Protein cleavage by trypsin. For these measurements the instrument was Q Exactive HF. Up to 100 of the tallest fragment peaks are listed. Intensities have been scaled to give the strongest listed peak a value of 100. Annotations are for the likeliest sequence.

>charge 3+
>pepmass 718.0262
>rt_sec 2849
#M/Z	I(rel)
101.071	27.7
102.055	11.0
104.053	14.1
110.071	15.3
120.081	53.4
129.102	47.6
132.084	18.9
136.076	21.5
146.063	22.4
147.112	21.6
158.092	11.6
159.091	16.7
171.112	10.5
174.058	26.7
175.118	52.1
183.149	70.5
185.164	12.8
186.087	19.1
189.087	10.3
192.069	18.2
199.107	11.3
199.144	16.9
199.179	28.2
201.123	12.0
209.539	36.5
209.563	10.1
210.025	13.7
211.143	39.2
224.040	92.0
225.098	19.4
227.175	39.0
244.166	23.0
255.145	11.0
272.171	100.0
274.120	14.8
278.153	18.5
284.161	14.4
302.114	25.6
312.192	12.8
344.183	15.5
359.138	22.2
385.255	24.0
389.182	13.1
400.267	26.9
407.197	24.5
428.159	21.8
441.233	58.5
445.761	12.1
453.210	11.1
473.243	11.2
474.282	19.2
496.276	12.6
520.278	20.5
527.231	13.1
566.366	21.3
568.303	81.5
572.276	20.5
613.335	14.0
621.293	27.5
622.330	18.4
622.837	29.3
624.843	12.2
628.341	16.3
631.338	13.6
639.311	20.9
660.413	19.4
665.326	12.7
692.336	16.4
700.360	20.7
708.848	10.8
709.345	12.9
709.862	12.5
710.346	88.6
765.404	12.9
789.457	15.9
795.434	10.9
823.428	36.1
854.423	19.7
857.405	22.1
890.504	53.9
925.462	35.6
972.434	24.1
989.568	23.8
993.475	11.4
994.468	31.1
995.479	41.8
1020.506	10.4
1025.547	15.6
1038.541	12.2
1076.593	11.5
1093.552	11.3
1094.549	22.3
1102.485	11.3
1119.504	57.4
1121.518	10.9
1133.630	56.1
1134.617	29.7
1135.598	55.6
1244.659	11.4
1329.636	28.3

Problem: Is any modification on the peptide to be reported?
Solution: Nope.

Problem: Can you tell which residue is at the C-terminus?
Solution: The residue is arginine (R).

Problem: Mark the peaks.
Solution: y1 +R (175.118), y2 +P (272.171), y3 +I (385.255), y5 +QD (628.341), y7 +ND (857.405), y8 +D (972.434), y9 +F (1119.504), y11 +PI (1329.636), y11^2 (665.326), b2 +SH (225.098), b4 +LD (453.210), b6 +SV (639.311), b7 +A (710.346), b8 +I (823.428), y1-NH3 (158.092), y2-NH3 (255.145), y9-NH3 (1102.485), b6-H2O (621.293), b7-H2O (692.336), a8 (795.434), immonium Q (101.071), immonium H (110.071), immonium F (120.081)

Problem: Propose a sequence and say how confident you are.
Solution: SHLDSVAIPIFDNDQDIPR 99%